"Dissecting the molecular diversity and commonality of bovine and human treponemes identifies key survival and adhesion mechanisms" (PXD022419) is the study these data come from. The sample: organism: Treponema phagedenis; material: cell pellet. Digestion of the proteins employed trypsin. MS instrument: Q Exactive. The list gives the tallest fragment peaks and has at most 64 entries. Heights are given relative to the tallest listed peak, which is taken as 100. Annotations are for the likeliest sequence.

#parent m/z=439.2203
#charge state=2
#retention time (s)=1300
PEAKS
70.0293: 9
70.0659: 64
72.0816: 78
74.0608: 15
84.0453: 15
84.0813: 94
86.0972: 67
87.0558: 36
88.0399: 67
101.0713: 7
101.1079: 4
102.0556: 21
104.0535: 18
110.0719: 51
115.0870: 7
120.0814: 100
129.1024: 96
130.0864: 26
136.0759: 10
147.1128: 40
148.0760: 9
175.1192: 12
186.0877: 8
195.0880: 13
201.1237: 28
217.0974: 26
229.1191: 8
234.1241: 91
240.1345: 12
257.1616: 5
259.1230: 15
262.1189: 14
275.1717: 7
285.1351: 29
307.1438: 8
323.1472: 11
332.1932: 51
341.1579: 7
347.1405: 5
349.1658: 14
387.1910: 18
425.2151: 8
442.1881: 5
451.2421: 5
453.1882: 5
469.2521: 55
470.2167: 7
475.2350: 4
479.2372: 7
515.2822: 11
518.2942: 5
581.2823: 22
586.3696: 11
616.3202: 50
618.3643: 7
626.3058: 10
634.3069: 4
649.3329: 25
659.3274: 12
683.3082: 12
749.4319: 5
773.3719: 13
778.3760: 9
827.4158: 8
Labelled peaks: {"147.1128": "y1", "275.1717": "y2", "332.1932": "y3", "469.2521": "y4", "616.3202": "y5", "262.1189": "b2", "129.1024": "y1-H2O", "130.0864": "y1-NH3", "257.1616": "y2-H2O", "451.2421": "y4-H2O", "87.0558": "a1", "234.1241": "a2", "323.1472": "int(HGQ)", "470.2167": "int(FHGQ)", "84.0453": "immonium Q-NH3", "84.0813": "immonium K-NH3", "101.0713": "immonium Q", "101.1079": "immonium K", "110.0719": "immonium H", "120.0814": "immonium F"}
Call: NFFHGQK
Confidence: near certain
Chemical formula: C41H56N12O10
Monoisotopic mass: 876.4242 Da
Precursor mass error: +2.1 ppm
Bonds covered: 5 of 6
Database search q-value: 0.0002
Observed mass: 876.426 Da
Residues the ladder does not order: N1-F2